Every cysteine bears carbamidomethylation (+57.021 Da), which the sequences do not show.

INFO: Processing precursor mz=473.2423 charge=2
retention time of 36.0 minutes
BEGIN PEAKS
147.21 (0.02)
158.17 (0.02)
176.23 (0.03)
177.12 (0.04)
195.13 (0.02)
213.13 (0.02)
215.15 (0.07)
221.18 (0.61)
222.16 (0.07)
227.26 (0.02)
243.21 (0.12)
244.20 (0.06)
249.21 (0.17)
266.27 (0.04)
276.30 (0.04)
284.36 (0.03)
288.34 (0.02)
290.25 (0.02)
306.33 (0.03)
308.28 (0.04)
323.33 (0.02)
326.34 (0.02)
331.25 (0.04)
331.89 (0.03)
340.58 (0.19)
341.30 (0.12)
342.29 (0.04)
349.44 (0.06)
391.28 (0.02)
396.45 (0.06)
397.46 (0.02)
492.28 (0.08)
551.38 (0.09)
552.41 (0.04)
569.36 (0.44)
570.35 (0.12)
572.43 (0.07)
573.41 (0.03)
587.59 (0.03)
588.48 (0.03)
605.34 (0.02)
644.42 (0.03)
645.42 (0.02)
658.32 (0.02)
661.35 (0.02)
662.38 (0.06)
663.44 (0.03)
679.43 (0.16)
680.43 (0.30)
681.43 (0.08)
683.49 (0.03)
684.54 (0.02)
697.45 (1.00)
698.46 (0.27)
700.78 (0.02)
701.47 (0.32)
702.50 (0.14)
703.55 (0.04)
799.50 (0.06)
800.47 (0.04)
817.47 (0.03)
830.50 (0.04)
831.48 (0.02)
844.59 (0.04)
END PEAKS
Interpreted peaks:
| m/z | ion |
|---|---|
| 147.21 | y1 |
| 284.36 | y2 |
| 341.30 | y3 |
| 569.36 | y5 |
| 697.45 | y6 |
| 844.59 | y7 |
| 249.21 | b2 |
| 492.28 | b4 |
| 605.34 | b5 |
| 662.38 | b6 |
| 799.50 | b7 |
| 266.27 | y2-H2O |
| 323.33 | y3-H2O |
| 551.38 | y5-H2O |
| 679.43 | y6-H2O |
| 680.43 | y6-NH3 |
| 644.42 | b6-H2O |
| 221.18 | a2 |
| 570.35 | y5 13C |
| 663.44 | b6 13C |
| 681.43 | y6-NH3 13C |
| 698.46 | y6 13C |
| 800.47 | b7 13C |
Best match: TFQDLGHK (very high)
Mods: none; Theoretical neutral mass: 944.4716 Da; Mass error: -1.6 ppm; Intensity explained: 66%; Bond coverage: 7 of 7; Species: Bdellovibrio bacteriovorus; Precursor neutral mass: 944.470 Da; Order not shown by the fragments: none

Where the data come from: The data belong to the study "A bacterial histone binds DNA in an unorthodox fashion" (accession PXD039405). Sample conditions: organism: Bdellovibrio bacteriovorus; material: cells; extract: sucrose gradient top fraction (soluble cytosolic proteins); method: LTQ Orbitrap Velos, CID, 120 min stepped gradient. Digestion enzyme: trypsin. MS/MS fragmentation: CID. Fragments were measured at unit resolution, so match them within 0.5 m/z.